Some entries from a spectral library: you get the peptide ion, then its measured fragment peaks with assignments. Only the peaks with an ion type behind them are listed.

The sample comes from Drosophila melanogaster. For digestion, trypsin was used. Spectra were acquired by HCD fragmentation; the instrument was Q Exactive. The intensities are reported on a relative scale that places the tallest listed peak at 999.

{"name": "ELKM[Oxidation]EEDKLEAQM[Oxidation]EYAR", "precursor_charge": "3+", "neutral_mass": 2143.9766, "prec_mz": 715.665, "m_z": [101.071, 102.055, 136.076, 175.119, 215.139, 225.124, 243.134, 246.157, 409.219, 538.263, 621.298, 634.956, 685.303, 709.663, 709.993, 749.363, 813.355, 814.368, 820.395, 855.886, 884.392, 887.895, 949.436, 1013.435, 1062.520, 1126.518], "intensity": [315, 343, 566, 666, 999, 195, 216, 268, 476, 467, 531, 270, 403, 236, 500, 402, 305, 256, 895, 499, 633, 326, 718, 571, 346, 256], "ann": ["imm Q", "a1", "imm Y", "y1", "a2", "b2-H2O", "b2", "y2", "y3", "y4", "y5-CH4SO", "y15^3", "y5", "precursor-H2O^3", "precursor-NH3^3", "y6-CH4SO", "y6", "y13^2", "y7-CH4SO", "y14-CH4SO^2", "y7", "y14^2", "y8-CH4SO", "y8", "y9-CH4SO", "y9"]}
Match probability: 0.99

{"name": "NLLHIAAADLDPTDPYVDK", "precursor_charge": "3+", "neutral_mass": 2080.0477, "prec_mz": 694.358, "m_z": [110.072, 129.102, 130.086, 136.076, 143.082, 147.113, 171.113, 199.108, 199.180, 200.139, 201.123, 227.175, 228.134, 229.117, 233.128, 251.150, 258.108, 261.123, 262.140, 296.123, 314.134, 341.217, 360.192, 361.208, 450.281, 467.729, 478.277, 563.368, 574.252, 591.362, 621.324, 662.399, 673.318, 733.435, 736.351, 804.477, 837.398, 919.500, 934.451, 1049.474, 1147.613], "intensity": [453, 355, 131, 441, 96, 217, 158, 94, 247, 280, 352, 107, 145, 265, 117, 183, 84, 271, 266, 100, 230, 96, 149, 177, 89, 530, 453, 91, 103, 365, 999, 270, 106, 225, 226, 132, 236, 613, 676, 94, 144], "ann": ["imm H", "y1-H2O", "y1-NH3", "imm Y", "internal AA", "y1", "internal PT-CO", "internal PT", "internal LL-CO", "a2", "internal DL-CO", "internal LL", "b2", "internal DL", "internal PY-CO", "internal LH", "internal AAD", "internal PY", "y2", "internal DPT-H2O", "internal DPT", "b3", "internal PYV", "y3", "a4", "y8^2", "b4", "a5", "internal PTDPY", "b5", "y5", "b6", "internal PTDPYV", "b7", "y6", "b8", "y7", "b9", "y8", "y9", "b11"]}
Match probability: 0.99